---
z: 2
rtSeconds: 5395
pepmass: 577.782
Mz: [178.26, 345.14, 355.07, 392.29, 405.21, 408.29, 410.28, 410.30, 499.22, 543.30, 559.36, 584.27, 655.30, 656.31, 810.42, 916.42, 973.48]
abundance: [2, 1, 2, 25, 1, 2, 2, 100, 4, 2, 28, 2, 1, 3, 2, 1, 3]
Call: LFYFPAAYY
Match probability: 0.90
Modifications: none; Molecular formula: C62H75N9O13; Calculated monoisotopic mass: 1153.5484 Da; Bond coverage: 3 of 8; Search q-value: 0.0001; Source protein: Glucose-6-phosphatase 3 (G6PC3, Q9BUM1); Taxon: Homo sapiens; Order taken from the database: L1-F4, P5-A7
Peak assignments:
- 345.14: y2
- 584.27: y5
- 810.42: b7
- 973.48: b8

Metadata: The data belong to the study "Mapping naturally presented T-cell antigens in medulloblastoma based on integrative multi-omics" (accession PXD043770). The analysed material came from Homo sapiens. Experimental condition: material: brain tumor tissue; clinical group: medulloblastoma; extract: HLA class I immunoprecipitation (W6/32). Prep note: protease digestion skipped. Measured on Orbitrap Fusion Lumos (CID).